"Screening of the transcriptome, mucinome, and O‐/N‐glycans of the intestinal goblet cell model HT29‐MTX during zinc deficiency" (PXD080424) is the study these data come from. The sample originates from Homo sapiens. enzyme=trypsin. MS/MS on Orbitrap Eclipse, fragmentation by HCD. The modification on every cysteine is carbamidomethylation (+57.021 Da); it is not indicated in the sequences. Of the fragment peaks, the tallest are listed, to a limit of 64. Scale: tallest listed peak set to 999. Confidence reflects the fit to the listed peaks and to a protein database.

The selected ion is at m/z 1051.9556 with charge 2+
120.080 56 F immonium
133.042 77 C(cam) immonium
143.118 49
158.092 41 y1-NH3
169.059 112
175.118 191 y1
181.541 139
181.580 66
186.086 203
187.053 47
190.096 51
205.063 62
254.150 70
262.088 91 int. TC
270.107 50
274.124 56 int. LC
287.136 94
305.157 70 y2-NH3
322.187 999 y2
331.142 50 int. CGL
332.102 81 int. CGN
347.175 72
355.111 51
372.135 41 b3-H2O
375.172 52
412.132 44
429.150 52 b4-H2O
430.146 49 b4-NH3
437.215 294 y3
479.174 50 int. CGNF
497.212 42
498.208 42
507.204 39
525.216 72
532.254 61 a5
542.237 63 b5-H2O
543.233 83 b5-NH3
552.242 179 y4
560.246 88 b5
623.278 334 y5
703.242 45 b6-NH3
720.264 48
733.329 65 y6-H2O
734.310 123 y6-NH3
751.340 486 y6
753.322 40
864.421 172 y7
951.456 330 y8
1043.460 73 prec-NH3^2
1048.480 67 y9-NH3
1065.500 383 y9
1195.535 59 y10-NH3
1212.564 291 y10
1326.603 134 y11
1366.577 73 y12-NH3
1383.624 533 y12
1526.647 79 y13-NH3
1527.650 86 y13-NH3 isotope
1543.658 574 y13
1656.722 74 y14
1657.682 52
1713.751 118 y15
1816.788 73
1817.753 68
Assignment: QTCGLCGNFNSIQADDFR
Est. probability: 99%
Modified residues: only the fixed ones
Elemental formula: C86H131N27O31S2
Precursor mass error: +1.0 ppm
Cleavages seen: 15 of 17
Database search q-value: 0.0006
Source protein: Mucin-5AC (MUC5AC, P98088)
Position in protein: 566-583
Species: Homo sapiens
Residues the ladder does not order: Q1-C3